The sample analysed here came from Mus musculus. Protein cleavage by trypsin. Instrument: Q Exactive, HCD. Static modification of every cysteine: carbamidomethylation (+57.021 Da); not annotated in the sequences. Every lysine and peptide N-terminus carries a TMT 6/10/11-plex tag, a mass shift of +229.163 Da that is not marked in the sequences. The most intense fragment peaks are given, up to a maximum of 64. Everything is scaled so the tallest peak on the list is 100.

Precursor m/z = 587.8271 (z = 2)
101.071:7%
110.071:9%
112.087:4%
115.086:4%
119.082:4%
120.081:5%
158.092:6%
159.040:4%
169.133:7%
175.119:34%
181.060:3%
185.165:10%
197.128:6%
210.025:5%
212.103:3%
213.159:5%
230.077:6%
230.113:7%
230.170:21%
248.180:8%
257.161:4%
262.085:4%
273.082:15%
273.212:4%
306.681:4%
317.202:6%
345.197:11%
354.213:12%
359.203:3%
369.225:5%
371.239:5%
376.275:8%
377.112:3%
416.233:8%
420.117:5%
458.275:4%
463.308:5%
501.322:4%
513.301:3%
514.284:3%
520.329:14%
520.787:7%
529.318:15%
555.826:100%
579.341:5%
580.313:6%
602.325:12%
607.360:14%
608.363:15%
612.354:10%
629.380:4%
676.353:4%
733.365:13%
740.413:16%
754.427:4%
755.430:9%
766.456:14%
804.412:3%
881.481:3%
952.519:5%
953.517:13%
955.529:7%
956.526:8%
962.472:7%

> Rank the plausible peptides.
DALM[+15.9949]QPVR - 99%

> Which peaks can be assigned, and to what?
mz,ion
175.12,y1
371.24,y3
345.20,b1
416.23,b2
529.32,b3
676.35,b4
804.41,b5
158.09,y1-NH3
257.16,y2-NH3
354.21,y3-NH3
766.46,y7-CH4SO
612.35,b4-CH4SO
740.41,b5-CH4SO
317.20,a1
501.32,a3
555.83,p-CH4SO^2
101.07,immonium Q
112.09,immonium R-NH3
230.17,cleaved tag

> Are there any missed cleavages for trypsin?
The peptide contains none.

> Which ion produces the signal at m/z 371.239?
m/z 371.239 corresponds to y3, i.e. the last 3 residues (PVR), charge 1+.

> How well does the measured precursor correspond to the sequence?
Error in ppm: +1.5 (calculated m/z 587.8262).